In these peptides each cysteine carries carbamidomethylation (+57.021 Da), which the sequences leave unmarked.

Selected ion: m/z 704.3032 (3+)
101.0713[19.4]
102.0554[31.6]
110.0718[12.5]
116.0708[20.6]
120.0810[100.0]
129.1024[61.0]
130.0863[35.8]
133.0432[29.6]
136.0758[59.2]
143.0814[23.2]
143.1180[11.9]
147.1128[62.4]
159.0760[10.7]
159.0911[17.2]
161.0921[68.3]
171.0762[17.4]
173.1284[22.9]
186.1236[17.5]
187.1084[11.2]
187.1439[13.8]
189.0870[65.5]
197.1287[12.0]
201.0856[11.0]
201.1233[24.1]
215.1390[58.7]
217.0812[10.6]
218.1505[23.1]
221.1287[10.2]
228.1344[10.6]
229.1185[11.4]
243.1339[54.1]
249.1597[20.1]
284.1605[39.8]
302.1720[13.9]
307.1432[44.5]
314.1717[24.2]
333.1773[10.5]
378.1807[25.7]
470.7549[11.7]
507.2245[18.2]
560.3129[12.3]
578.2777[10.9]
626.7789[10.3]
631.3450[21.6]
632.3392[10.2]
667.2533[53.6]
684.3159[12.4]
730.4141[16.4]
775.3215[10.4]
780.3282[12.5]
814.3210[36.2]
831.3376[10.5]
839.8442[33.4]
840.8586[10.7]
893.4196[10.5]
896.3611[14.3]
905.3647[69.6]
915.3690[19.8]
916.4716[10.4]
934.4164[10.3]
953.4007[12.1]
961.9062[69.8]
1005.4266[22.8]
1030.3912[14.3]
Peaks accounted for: 147.1128 = y1; 307.1432 = y2; 378.1807 = y3; 507.2245 = y4; 667.2533 = y5; 814.3210 = y6; 915.3690 = y7; 1030.3912 = y8; 775.3215 = y12++; 839.8442 = y13++; 905.3647 = y14++; 961.9062 = y15++; 1005.4266 = y16++; 189.0870 = b2; 302.1720 = b3; 129.1024 = y1-H2O; 130.0863 = y1-NH3; 831.3376 = y13-NH3++; 896.3611 = y14-H2O++; 953.4007 = y15-NH3++; 171.0762 = b2-H2O; 284.1605 = b3-H2O; 161.0921 = a2; 173.1284 = int SL-CO; 201.0856 = int EA; 201.1233 = int SL; 217.0812 = int TD; 102.0554 = immonium E; 120.0810 = immonium F; 133.0432 = immonium C(cam)
Leading candidate: TSLMERFTDDTFCEACK
ID confidence: secure
Not ruled out: n/a
Matched intensity: 63%; Protein match: Ras-related protein Rab-12 (RAB12, Q6IQ22); Protein positions: 56-72; Species: Homo sapiens

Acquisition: Sampled organism(s): Homo sapiens. Experimental condition: material: colorectal tissue, microdissected cells (FFPE); clinical group: adenoma. Enzyme used for proteolysis: trypsin. MS/MS fragmentation: HCD.